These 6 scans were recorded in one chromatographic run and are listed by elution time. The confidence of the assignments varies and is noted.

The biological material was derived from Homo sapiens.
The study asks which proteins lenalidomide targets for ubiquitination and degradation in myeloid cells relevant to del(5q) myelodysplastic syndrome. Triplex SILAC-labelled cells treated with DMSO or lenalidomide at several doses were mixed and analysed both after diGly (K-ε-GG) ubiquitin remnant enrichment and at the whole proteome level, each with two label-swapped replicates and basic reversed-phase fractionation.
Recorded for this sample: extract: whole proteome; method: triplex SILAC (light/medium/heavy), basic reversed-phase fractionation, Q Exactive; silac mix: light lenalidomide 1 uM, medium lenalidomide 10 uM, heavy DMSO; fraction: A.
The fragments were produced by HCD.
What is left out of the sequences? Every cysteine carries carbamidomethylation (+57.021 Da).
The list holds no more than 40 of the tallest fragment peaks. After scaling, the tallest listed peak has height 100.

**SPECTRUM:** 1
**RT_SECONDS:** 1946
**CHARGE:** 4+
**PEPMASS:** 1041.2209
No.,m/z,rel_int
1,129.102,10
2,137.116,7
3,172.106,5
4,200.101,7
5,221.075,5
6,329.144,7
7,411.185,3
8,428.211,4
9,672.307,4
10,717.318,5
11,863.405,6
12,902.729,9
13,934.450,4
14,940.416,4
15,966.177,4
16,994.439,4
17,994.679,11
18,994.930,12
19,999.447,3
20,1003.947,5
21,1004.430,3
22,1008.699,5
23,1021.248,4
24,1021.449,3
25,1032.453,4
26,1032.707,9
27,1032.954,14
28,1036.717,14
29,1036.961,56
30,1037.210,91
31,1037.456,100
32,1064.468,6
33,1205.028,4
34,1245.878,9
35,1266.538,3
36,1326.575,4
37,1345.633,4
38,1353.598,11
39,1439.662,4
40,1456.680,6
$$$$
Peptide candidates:
- QAEVANQETKEDLPAENGETKTEESPASDEAGEKEAKSD, 0.90
Intensity explained: 75%
Protein's organism: Homo sapiens
Peak identities:
| m/z | ion |
|---|---|
| 172.106 | a2 |
| 200.101 | b2 |
| 221.075 | y2 |
| 329.144 | b3 |
| 411.185 | b4-NH3 |
| 428.211 | b4 |
| 672.307 | b12 2+ |
| 717.318 | y14 2+ |
| 863.405 | y8 |
| 902.729 | y26 3+ |
| 934.450 | y9 |
| 1036.717 | parent-H2O 4+ |
| 1036.961 | parent-NH3 4+ |
| 1037.210 | parent-NH3 4+ M+1 |
| 1037.456 | parent-NH3 4+ M+2 |
| 1064.468 | y30 3+ |
| 1205.028 | y23 2+ |
| 1326.575 | b12-NH3 |
| 1353.598 | y26 2+ |
| 1439.662 | b13-NH3 |
| 1456.680 | b13 |

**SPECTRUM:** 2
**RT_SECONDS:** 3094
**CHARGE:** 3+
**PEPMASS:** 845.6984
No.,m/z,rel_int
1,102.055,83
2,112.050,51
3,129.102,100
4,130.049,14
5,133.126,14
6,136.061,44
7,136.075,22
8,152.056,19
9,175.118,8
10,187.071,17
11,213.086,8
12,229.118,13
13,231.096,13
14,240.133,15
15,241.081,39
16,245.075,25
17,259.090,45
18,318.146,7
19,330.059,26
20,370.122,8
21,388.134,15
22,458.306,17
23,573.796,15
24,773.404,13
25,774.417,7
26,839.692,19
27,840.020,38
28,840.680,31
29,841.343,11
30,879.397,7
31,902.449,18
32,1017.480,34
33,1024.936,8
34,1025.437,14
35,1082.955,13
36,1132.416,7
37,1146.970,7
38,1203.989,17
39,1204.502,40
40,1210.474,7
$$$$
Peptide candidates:
- KNEDEEEEEEEKDEAEDLLGR, 0.90
Intensity explained: 34%
Protein's organism: Homo sapiens
Peak identities:
| m/z | ion |
|---|---|
| 102.055 | immonium E |
| 175.118 | y1 |
| 370.122 | int. EEE-H2O |
| 388.134 | int. EEE |
| 458.306 | y4 |
| 773.404 | y7 |
| 839.692 | parent-H2O 3+ |
| 840.020 | parent-NH3 3+ |
| 902.449 | y8 |
| 1017.480 | y9 |
| 1024.936 | y17 2+ |
| 1025.437 | y17 2+ M+1 |
| 1132.416 | b9 |
| 1146.970 | y19 2+ |
| 1203.989 | y20 2+ |

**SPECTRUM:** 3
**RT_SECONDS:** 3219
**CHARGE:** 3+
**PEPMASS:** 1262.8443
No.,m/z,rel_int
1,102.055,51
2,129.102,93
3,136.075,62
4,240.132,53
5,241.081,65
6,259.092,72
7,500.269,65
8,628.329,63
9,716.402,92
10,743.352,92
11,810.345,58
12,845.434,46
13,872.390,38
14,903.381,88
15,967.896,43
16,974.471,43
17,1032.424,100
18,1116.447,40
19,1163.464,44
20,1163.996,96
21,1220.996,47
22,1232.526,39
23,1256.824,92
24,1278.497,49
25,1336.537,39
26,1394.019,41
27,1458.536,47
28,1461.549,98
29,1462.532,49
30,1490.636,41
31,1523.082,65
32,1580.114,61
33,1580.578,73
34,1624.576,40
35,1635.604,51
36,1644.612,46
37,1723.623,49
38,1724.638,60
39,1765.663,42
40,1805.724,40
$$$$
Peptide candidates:
- KEEIQDEEDDDDYVEEGEEEEEEEEGGLRGEK, 0.90
Intensity explained: 75%
Protein's organism: Homo sapiens
Peak identities:
| m/z | ion |
|---|---|
| 102.055 | immonium E |
| 129.102 | y1-H2O |
| 136.075 | immonium Y |
| 240.132 | b2-H2O |
| 241.081 | int. EE-H2O |
| 259.092 | int. EE |
| 500.269 | b4 |
| 628.329 | b5 |
| 716.402 | y7 |
| 743.352 | b6 |
| 810.345 | y14 2+ |
| 845.434 | y8 |
| 872.390 | b7 |
| 903.381 | y16 2+ |
| 967.896 | y17 2+ |
| 974.471 | y9 |
| 1032.424 | y18 2+ |
| 1116.447 | b9 |
| 1163.464 | y20 2+ |
| 1220.996 | y21 2+ |
| 1256.824 | parent-H2O 3+ |
| 1278.497 | y22 2+ |
| 1461.549 | b12 |
| 1462.532 | b24-H2O 2+ |
| 1490.636 | y13 |
| 1580.114 | y27 2+ |
| 1624.576 | b13 |
| 1635.604 | y28-NH3 2+ |
| 1805.724 | y16 |

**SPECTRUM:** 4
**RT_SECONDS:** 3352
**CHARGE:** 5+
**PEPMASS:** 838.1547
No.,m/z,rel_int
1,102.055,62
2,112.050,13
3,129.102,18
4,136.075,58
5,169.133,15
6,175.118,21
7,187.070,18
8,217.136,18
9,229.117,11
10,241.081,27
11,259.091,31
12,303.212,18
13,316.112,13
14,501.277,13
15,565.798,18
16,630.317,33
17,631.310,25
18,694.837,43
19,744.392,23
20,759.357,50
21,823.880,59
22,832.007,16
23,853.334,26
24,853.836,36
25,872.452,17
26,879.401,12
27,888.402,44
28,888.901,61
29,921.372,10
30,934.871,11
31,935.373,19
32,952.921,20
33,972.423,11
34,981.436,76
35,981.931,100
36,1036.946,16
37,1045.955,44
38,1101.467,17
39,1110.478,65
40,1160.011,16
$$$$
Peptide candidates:
- LMKEEIQDEEDDDDYVEEGEEEEEEEEGGLRGEKR, 0.99
Intensity explained: 94%
Protein's organism: Homo sapiens
Peak identities:
| m/z | ion |
|---|---|
| 102.055 | immonium E |
| 136.075 | immonium Y |
| 175.118 | y1 |
| 187.070 | int. EG |
| 217.136 | a2 |
| 229.117 | int. VE |
| 241.081 | int. EE-H2O |
| 259.091 | int. EE |
| 303.212 | y2 |
| 316.112 | int. EEG |
| 501.277 | y9 2+ |
| 565.798 | y10 2+ |
| 630.317 | y11 2+ |
| 631.310 | b5 |
| 694.837 | y12 2+ |
| 744.392 | b6 |
| 759.357 | y13 2+ |
| 823.880 | y14 2+ |
| 853.334 | b14 2+ |
| 853.836 | b14 2+ M+1 |
| 872.452 | b7 |
| 879.401 | y15-H2O 2+ |
| 888.402 | y15 2+ |
| 888.901 | y15 2+ M+1 |
| 934.871 | b15 2+ |
| 935.373 | b15 2+ M+1 |
| 952.921 | y16 2+ |
| 972.423 | y17-H2O 2+ |
| 981.436 | y17 2+ |
| 981.931 | y17 2+ M+1 |
| 1036.946 | y18-H2O 2+ |
| 1045.955 | y18 2+ |
| 1101.467 | y19-H2O 2+ |
| 1110.478 | y19 2+ |
| 1160.011 | y20 2+ |

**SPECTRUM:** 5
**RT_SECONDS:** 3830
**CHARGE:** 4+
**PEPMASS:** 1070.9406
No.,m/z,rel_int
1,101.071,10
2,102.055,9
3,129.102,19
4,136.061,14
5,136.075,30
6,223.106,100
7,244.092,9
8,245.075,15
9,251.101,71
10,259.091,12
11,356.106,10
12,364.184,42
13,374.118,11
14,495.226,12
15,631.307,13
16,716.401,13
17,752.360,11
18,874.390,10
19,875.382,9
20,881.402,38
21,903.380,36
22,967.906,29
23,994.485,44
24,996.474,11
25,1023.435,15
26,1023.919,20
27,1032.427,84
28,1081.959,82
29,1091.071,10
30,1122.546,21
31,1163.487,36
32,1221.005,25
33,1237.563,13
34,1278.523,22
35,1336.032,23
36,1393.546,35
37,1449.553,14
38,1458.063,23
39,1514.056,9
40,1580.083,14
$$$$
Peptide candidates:
- SYLMKEEIQDEEDDDDYVEEGEEEEEEEEGGLRGEK, 0.99
Intensity explained: 92%
Protein's organism: Homo sapiens
Peak identities:
| m/z | ion |
|---|---|
| 101.071 | immonium Q |
| 102.055 | immonium E |
| 129.102 | y1-H2O |
| 136.075 | immonium Y |
| 223.106 | a2 |
| 244.092 | int. QD |
| 245.075 | int. DE |
| 251.101 | b2 |
| 259.091 | int. EE |
| 356.106 | int. DEE-H2O |
| 364.184 | b3 |
| 374.118 | int. DEE |
| 495.226 | b4 |
| 716.401 | y7 |
| 752.360 | b6 |
| 881.402 | b7 |
| 903.380 | y16 2+ |
| 967.906 | y17 2+ |
| 994.485 | b8 |
| 1023.919 | y18-NH3 2+ |
| 1032.427 | y18 2+ |
| 1081.959 | y19 2+ |
| 1122.546 | b9 |
| 1163.487 | y20 2+ |
| 1221.005 | y21 2+ |
| 1237.563 | b10 |
| 1278.523 | y22 2+ |
| 1336.032 | y23 2+ |
| 1393.546 | y24 2+ |
| 1449.553 | y25-NH3 2+ |
| 1458.063 | y25 2+ |
| 1514.056 | y26-NH3 2+ |
| 1580.083 | y27 2+ |

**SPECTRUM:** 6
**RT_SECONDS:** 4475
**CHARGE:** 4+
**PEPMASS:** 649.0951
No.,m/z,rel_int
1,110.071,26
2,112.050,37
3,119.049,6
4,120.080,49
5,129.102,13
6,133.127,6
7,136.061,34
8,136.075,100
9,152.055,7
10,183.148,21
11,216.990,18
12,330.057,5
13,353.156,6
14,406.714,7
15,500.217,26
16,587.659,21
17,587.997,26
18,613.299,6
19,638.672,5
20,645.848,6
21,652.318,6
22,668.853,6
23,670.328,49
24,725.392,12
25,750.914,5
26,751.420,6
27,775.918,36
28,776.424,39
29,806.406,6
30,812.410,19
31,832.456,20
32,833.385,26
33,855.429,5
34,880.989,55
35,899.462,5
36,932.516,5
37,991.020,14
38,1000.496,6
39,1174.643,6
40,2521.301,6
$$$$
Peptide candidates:
- HSQFLGYPITLYLEKEREKEI, 0.45
- HSQFIGYPITLYLEKEREKEI, 0.45
I/L variants: identical fragment masses.
Peak identities (first sequence):
| m/z | ion |
|---|---|
| 110.071 | immonium H |
| 120.080 | immonium F |
| 136.075 | immonium Y |
| 353.156 | b3 |
| 500.217 | b4 |
| 587.659 | y14 3+ |
| 587.997 | y14 3+ M+1 |
| 613.299 | b5 |
| 652.318 | b6-H2O |
| 668.853 | y10 2+ |
| 670.328 | b6 |
| 725.392 | y11 2+ |
| 775.918 | y12 2+ |
| 776.424 | y12 2+ M+1 |
| 832.456 | y13 2+ |
| 833.385 | b7 |
| 880.989 | y14 2+ |
| 991.020 | y16 2+ |